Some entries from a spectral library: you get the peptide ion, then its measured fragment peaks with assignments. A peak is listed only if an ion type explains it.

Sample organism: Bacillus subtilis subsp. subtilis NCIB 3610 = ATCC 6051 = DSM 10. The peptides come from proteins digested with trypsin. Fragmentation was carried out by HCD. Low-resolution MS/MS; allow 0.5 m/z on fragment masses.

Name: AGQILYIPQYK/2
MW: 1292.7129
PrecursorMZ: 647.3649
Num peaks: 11
257.14 51 b3
310.24 15 y2
342.19 10 a4
370.22 15 b4
438.29 10 y3
535.23 100 y4
536.27 19 y4 M+1
811.33 21 y6
812.31 11 y6 M+1
924.49 30 y7
1037.54 12 y8
Match probability: 99%

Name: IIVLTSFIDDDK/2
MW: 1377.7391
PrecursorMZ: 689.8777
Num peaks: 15
227.11 100 b2
262.18 16 y2
326.23 40 b3
377.15 11 y3
492.05 20 y4
567.78 17 y10-H2O(2+)
605.14 19 y5
752.34 19 y6
839.34 26 y7
940.36 55 y8
941.37 14 y8 M+1
1053.46 46 y9
1054.42 19 y9 M+1
1152.44 65 y10
1153.50 40 y10 M+1
Match probability: 99%